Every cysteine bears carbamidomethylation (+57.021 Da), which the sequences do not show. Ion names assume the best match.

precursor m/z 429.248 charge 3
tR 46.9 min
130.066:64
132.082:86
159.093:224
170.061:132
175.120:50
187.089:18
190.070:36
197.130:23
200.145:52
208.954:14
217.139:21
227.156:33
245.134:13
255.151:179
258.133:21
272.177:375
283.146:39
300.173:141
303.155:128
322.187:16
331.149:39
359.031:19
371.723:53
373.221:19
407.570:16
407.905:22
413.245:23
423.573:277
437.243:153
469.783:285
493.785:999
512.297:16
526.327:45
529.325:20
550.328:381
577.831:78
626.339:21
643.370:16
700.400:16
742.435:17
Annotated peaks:
- 175.120: y1
- 529.325: y4
- 322.187: y5(2+)
- 742.435: y6
- 371.723: y6(2+)
- 437.243: y7(2+)
- 493.785: y8(2+)
- 550.328: y9(2+)
- 300.173: b2
- 643.370: b5
- 512.297: y4-NH3
- 626.339: y5-NH3
- 272.177: a2
- 423.573: precursor-NH3(3+)
- 217.139: int(LM-CO)
- 245.134: int(LM)
- 159.093: imm W
Match: WLLMVNPTRR
Reliability: very high
PTMs: none
Monoisotopic mass: 1284.7125 Da
Matched intensity: 67%
Protein match: NUAK family SNF1-like kinase 2 (NUAK2, Q9H093)
Neutral mass: 1284.722 Da

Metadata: The specimen is from Homo sapiens. The digesting enzyme was trypsin. Fragmented by HCD.